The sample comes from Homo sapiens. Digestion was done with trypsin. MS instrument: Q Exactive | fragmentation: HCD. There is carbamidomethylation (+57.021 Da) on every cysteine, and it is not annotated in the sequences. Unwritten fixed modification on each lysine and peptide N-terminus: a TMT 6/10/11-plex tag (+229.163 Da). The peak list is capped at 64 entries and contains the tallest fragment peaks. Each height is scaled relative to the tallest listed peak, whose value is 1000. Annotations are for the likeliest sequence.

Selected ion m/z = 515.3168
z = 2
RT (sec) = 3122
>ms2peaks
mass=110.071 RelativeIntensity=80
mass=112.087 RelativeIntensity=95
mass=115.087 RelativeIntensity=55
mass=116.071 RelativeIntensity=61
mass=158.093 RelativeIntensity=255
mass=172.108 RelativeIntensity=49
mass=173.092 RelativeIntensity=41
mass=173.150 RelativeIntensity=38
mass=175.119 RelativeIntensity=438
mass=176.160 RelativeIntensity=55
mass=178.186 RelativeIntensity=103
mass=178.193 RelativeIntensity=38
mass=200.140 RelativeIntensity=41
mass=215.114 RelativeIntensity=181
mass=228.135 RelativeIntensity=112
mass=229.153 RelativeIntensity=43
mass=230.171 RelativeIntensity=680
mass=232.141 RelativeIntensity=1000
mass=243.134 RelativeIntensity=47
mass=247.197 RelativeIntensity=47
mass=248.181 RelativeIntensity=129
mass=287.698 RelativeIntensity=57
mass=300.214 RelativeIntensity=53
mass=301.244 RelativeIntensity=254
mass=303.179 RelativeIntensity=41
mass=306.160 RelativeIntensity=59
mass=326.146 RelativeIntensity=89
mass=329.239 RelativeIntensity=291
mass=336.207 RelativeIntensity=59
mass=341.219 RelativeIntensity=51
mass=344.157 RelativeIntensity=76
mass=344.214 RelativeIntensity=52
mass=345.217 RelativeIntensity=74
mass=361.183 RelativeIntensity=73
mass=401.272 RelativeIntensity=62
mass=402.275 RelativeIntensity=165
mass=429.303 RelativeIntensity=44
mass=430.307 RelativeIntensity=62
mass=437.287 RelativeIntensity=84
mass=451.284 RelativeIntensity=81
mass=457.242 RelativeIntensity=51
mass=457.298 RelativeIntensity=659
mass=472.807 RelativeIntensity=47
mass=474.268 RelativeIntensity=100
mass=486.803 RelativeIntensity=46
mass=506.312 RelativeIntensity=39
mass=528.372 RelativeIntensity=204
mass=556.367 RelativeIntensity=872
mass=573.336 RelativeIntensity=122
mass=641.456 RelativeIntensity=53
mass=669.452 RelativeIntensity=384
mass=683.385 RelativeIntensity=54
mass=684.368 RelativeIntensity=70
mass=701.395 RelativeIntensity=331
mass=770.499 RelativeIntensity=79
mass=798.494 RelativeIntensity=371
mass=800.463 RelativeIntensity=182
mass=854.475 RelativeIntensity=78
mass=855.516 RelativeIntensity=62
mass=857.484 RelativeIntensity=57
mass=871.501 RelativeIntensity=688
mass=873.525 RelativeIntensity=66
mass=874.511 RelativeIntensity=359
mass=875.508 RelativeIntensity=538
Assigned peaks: 112.087: Imm-R-NH3, 158.093: y1-NH3, 175.119: y1, 200.140: internal QV-CO, 215.114: y2-NH3, 228.135: internal QV, 230.171: tag ion, 232.141: y2, 243.134: internal IE, 301.244: a1, 329.239: b1, 341.219: internal QVI, 344.157: y3-NH3, 361.183: y3, 429.303: a2, 457.242: y4-NH3, 457.298: b2, 474.268: y4, 506.312: prec-H2O++, 528.372: a3, 556.367: b3, 573.336: y5, 641.456: a4, 669.452: b4, 683.385: y6-H2O, 684.368: y6-NH3, 701.395: y6, 770.499: a5, 798.494: b5, 855.516: b6
Candidates:
1. VQVIEGR [secure, 99%]
Modifications: only the fixed ones
Monoisotopic mass: 1028.6181 Da
Error: +0.9 ppm
Share of listed intensity explained: 65%
Cleavages seen: 6 of 6
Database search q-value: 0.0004
Source protein: Dysferlin (DYSF, O75923)
Location: 224-230
Observed mass: 1028.619 Da
Stretches of unproven order: none